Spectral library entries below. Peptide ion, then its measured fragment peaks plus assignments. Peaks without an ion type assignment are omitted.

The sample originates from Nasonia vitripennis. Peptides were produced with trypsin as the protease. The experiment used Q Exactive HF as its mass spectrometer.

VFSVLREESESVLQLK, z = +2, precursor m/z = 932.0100
(129.10 70.3) y1-H2O,(130.09 27.2) y1-NH3,(147.11 60.1) y1,(219.15 17.0) a2
(242.18 14.3) y2-H2O,(247.14 7.0) b2,(260.20 73.9) y2,(371.23 38.7) y3-NH3
(388.26 40.2) y3,(501.34 41.2) y4,(623.31 57.5) b11-H2O²⁺,(632.31 30.8) b11²⁺
(672.84 29.9) b12-H2O²⁺,(681.84 7.2) b12²⁺,(687.44 13.6) y6,(738.38 14.7) b13²⁺
(923.50 39.5) precursor-NH3²⁺,(960.51 27.1) b8,(1047.54 12.1) b9,(1161.58 11.7) y10
(1176.60 33.9) b10,(1245.61 28.0) b11-H2O,(1263.61 41.3) b11,(1334.69 31.9) a12
(1362.68 91.6) b12,(1475.77 100.0) b13,(1586.82 7.2) b14-NH3,(1603.83 69.6) b14
(1716.91 26.1) b15
Estimated confidence: high

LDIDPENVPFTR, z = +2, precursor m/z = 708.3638
(102.06 1.2) immonium E,(120.08 3.3) immonium F,(175.12 5.1) y1,(199.11 3.1) internal PE-CO
(201.12 24.6) a2,(211.11 1.0) b2-H2O,(213.09 1.2) internal DP,(227.10 6.1) internal PE
(229.12 45.2) b2,(276.16 1.4) y2,(341.15 9.4) internal PEN,(342.13 3.1) internal DPE
(342.20 5.5) b3,(344.14 12.0) internal DID,(423.24 1.4) y3,(440.21 7.3) internal PENV
(457.23 13.4) b4,(471.74 1.2) y8-NH3²⁺,(480.25 26.6) y8²⁺,(503.26 1.6) y4-NH3
(520.29 55.5) y4,(537.77 2.5) y9²⁺,(619.35 8.2) y5,(733.40 15.8) y6
(797.36 1.1) b7,(862.44 8.9) y7,(942.47 3.0) y8-NH3,(959.49 100.0) y8
(1074.52 23.3) y9,(1187.59 5.4) y10,(1302.63 3.4) y11
Estimated confidence: very high

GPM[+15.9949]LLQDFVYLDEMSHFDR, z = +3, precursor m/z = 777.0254
(175.12 24.0) y1,(238.12 13.8) b3-CH4SO,(287.64 5.4) y4²⁺,(290.14 7.2) y2
(302.12 39.9) b3,(351.20 7.4) b4-CH4SO,(357.18 13.0) internal LQD,(362.17 16.5) internal DFV
(387.21 27.7) a4,(391.16 22.8) internal QDF,(415.20 36.3) b4,(437.21 18.9) y3
(452.19 5.7) y7-H2O²⁺,(461.20 5.8) y7²⁺,(464.29 14.5) b5-CH4SO,(490.23 9.6) internal QDFV
(500.29 41.1) a5,(504.24 8.1) internal LQDF,(528.28 26.2) b5,(574.27 21.6) y4
(656.78 16.4) y10²⁺,(661.30 43.1) y5,(706.32 6.7) y11²⁺,(771.37 12.9) b7
(779.85 6.8) y12²⁺,(780.35 10.0) y12²⁺ M+1,(792.34 33.3) y6,(837.37 6.5) y13²⁺
(837.87 8.3) y13²⁺ M+1,(892.39 10.4) y14-H2O²⁺,(892.89 19.1) y14-NH3²⁺,(901.40 15.1) y14²⁺
(918.43 10.7) b8,(921.39 36.6) y7,(957.94 12.0) y15²⁺,(999.49 5.9) b9-H2O
(1017.52 16.9) b9,(1036.41 93.0) y8,(1149.50 66.1) y9,(1312.56 100.0) y10
(1411.63 25.9) y11,(1673.74 14.2) y13
Estimated confidence: very high

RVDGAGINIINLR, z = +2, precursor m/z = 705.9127
(112.09 4.8) immonium R-NH3,(157.11 8.7) y1-H2O,(158.09 2.2) y1-NH3,(175.12 28.3) y1
(199.18 2.8) internal II-CO,(200.14 4.6) internal IN-CO,(227.18 1.4) internal II,(228.13 7.3) internal IN
(239.15 1.5) b2-NH3,(256.18 2.9) b2,(271.18 2.9) y2-NH3,(288.20 2.1) y2
(341.22 1.5) internal INI,(354.18 2.6) b3-NH3,(371.20 74.7) b3,(385.22 8.6) y3-NH3
(392.21 2.2) b8²⁺,(402.24 1.4) y3,(448.75 2.7) b9²⁺,(498.31 1.4) y4-NH3
(556.27 2.2) b6,(669.37 2.8) b7,(696.90 9.3) precursor-H2O²⁺,(697.40 100.0) precursor-NH3²⁺
(783.41 10.6) b8,(868.50 2.6) a9,(896.49 12.8) b9,(912.56 2.6) y8
(983.61 1.8) y9,(1009.58 9.5) b10,(1040.62 63.6) y10,(1123.63 8.6) b11
(1155.64 8.7) y11,(1208.71 6.9) a12,(1236.70 6.9) b12,(1254.71 9.9) y12
Estimated confidence: very high

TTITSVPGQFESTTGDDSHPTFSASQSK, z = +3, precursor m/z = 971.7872
(203.10 4.6) b2,(215.14 4.6) internal TI,(234.14 1.4) y2,(266.15 2.6) internal SVP-H2O
(283.14 5.7) internal PGQ,(284.16 3.3) internal SVP,(298.18 11.9) b3-H2O,(316.19 4.2) b3
(362.20 1.3) y3,(399.22 3.4) b4-H2O,(417.23 4.9) b4,(430.21 2.5) internal PGQF
(449.23 4.2) y4,(486.26 7.6) b5-H2O,(504.27 2.6) b5,(520.27 2.8) y5
(559.25 6.1) internal PGQFE,(575.34 1.2) a6,(585.32 10.7) b6-H2O,(603.33 2.3) b6
(607.30 6.2) y6,(646.28 1.9) internal PGQFES,(754.38 2.9) y7,(855.42 1.8) y8
(876.89 2.7) y17²⁺,(934.46 1.8) y9-H2O,(941.41 2.2) y18²⁺,(952.47 28.5) y9
(1014.94 3.6) y19²⁺,(1070.46 2.1) y20-NH3²⁺,(1071.48 1.1) b21-H2O²⁺,(1078.98 1.4) y20²⁺
(1089.53 3.2) y10,(1107.48 4.6) y21²⁺,(1147.01 10.0) y22-H2O²⁺,(1156.01 100.0) y22²⁺
(1176.56 7.8) y11,(1205.55 6.6) y23²⁺,(1249.06 3.3) y24²⁺,(1291.59 6.1) y12
(1299.58 5.0) y25²⁺,(1406.63 1.6) y13,(1463.64 5.8) y14,(1564.69 4.6) y15
(1665.74 3.0) y16,(1752.77 6.1) y17,(1881.81 2.4) y18,(2028.89 1.7) y19
Estimated confidence: very high

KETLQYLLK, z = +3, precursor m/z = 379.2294
(84.04 22.1) immonium E-H2O,(84.08 27.1) immonium K-NH3,(86.10 100.0) immonium L/I,(101.07 15.6) immonium Q
(101.11 2.1) a1,(102.06 5.3) immonium E,(129.10 27.1) y1-H2O,(130.09 13.0) y1-NH3
(136.08 36.9) immonium Y,(147.11 26.2) y1,(187.14 35.2) y3²⁺,(240.13 3.7) b2-H2O
(242.19 3.1) y2-H2O,(258.14 9.0) b2,(260.20 21.3) y2,(341.18 2.2) b3-H2O
(359.19 9.3) b3,(373.28 6.5) y3,(472.28 4.9) b4,(536.34 9.6) y4
(647.38 5.6) y5-NH3
Estimated confidence: very high